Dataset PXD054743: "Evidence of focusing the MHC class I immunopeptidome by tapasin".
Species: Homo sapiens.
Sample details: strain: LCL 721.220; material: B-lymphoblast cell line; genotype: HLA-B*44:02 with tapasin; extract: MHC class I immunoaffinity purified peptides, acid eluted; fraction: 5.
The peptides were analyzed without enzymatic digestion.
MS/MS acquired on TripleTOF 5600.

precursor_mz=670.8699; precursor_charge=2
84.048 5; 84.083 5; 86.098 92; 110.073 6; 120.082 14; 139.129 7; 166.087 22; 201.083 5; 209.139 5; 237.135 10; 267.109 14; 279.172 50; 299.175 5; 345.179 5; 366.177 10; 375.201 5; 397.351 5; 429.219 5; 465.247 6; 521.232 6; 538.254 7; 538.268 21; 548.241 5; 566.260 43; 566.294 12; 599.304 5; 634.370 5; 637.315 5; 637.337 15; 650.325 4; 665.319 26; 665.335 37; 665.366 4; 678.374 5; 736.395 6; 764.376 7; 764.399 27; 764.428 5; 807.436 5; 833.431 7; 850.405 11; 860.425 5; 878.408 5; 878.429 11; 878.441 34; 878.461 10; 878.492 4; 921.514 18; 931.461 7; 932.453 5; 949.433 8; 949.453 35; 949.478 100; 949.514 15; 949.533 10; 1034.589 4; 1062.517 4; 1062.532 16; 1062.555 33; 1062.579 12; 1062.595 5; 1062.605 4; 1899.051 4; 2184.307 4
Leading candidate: AEVEHVVNAILF
Certainty: very strong, 99%
Other contenders: n/a
PTMs: none; Theoretical neutral mass: 1339.7136 Da; Backbone bonds with an ion: 6 of 11; Protein: L-xylulose reductase (DCXR, Q7Z4W1)
Explained peaks: 166.09 = y1 | 279.17 = y2 | 566.26 = b5 | 764.40 = b7 | 878.44 = b8 | 949.48 = b9 | 1062.56 = b10 | 860.43 = b8-H2O | 931.46 = b9-H2O | 932.45 = b9-NH3 | 538.27 = a5 | 209.14 = internal HV-CO | 237.14 = internal HV | 267.11 = internal EH | 299.18 = internal NAI | 366.18 = internal VEH | 465.25 = internal VEHV | 86.10 = immonium L/I | 110.07 = immonium H | 120.08 = immonium F